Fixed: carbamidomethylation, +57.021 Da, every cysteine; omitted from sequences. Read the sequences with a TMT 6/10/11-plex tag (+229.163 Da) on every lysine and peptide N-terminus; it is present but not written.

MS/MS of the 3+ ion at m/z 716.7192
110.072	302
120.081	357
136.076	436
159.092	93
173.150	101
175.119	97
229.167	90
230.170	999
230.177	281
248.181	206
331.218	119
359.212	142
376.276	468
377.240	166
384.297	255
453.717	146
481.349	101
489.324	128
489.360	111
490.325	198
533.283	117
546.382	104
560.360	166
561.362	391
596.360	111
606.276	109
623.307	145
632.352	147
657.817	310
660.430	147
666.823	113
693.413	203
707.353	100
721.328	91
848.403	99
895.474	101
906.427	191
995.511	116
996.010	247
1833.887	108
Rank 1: ESCLEAYTGIVQGLK and a sodium ion in place of a proton (+21.982 Da), position not fixed by the fragments (toss-up)
Precursor neutral mass: 2147.136 Da
Peak annotations:
m/z 136.076: Y immonium
m/z 230.170: tag ion
m/z 331.218: a1
m/z 359.212: b1
m/z 376.276: y1
m/z 489.360: y2
m/z 546.382: y3
m/z 606.276: b3
m/z 895.474: y14++

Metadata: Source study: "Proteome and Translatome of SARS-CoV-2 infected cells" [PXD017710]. Sample from Homo sapiens. Peptides were generated by digestion with trypsin. Fragmentation by HCD; spectra measured on Q Exactive HF.